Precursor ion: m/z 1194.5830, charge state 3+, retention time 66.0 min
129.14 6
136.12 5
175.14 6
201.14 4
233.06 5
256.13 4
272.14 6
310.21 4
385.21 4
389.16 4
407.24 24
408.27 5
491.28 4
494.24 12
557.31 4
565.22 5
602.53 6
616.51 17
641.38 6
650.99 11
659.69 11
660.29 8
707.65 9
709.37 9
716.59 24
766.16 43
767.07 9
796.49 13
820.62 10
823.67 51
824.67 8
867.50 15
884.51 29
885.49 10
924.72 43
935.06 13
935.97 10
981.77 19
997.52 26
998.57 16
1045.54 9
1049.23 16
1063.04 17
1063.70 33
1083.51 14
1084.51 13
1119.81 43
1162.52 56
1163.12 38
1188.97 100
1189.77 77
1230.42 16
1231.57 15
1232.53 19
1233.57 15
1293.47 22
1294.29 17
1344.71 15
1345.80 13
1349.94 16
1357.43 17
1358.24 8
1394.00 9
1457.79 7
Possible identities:
* RGQLGEKDLPHSLVDSDNYLNFSSLSSGASPYK: 99%
PTMs: none
Formula: C156H241N43O54
Precursor mass error: -4.5 ppm
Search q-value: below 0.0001
Protein: Pleckstrin homology-like domain family B member 2 (Phldb2, Q8K1N2)
Position in protein: 282-314
Precursor neutral mass: 3580.727 Da
Residues the ladder does not order: R1-E6, P10-H11, S16-D17, S23-L25, S27-G28, Y32-K33
Fragment assignments: 136.12 = imm(Y); 310.21 = y2; 385.21 = b7++; 389.16 = y3-H2O; 407.24 = y3; 408.27 = y3 iso1; 494.24 = y4; 565.22 = y5; 616.51 = b11++; 641.38 = b6; 660.29 = b12++; 709.37 = y7; 716.59 = b13++; 766.16 = b14++; 796.49 = y8; 823.67 = b15++; 884.51 = b8; 885.49 = b8 iso1; 924.72 = b17++; 981.77 = b18++; 997.52 = b9; 998.57 = b9 iso1; 1063.04 = b19++; 1083.51 = y11; 1119.81 = b20++; 1188.97 = precursor-H2O+++; 1230.42 = y12; 1293.47 = y24++ or b23++; 1344.71 = y13; 1345.80 = y13 iso1; 1349.94 = y25++; 1394.00 = b25++; 1457.79 = y14

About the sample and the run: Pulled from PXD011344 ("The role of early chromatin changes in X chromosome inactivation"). Biological source: Mus musculus. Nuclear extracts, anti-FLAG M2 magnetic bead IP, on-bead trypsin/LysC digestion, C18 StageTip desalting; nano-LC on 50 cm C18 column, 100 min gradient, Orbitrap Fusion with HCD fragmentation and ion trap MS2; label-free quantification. Sample conditions: strain: TX1072 female embryonic stem cell line or derived clone; material: embryonic stem cell nuclear extract; extract: anti-FLAG immunoprecipitation, on-bead digest. enzyme=trypsin. These are HCD spectra acquired on Orbitrap Fusion. Low-resolution MS/MS; allow 0.5 m/z on fragment masses.